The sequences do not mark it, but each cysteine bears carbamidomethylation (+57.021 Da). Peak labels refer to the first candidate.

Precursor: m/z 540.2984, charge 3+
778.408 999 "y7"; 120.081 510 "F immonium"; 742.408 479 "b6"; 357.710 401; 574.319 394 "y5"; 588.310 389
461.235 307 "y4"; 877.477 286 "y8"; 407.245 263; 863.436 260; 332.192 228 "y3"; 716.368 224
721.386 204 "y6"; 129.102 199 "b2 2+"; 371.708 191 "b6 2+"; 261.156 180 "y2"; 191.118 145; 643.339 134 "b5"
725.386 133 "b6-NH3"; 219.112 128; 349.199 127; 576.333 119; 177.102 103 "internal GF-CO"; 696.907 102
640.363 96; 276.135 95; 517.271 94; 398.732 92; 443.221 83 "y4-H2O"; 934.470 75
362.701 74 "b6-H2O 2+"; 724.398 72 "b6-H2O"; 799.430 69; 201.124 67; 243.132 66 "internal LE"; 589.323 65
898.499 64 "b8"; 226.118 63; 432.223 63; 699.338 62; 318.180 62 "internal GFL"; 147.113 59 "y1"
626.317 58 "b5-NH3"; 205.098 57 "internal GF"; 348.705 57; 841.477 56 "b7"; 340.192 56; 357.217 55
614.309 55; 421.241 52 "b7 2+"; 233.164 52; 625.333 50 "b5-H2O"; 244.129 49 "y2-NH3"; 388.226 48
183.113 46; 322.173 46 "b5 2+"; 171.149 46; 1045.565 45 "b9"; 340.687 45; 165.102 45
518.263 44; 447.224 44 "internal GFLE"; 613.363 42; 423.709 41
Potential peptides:
- KKQQ[Deamidated]EVVGFLEANK 50%
- KKQ[Deamidated]QEVVGFLEANK 45%

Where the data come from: Sample from Homo sapiens. Enzymatic digestion was performed using trypsin. Tandem mass spectra were obtained by HCD.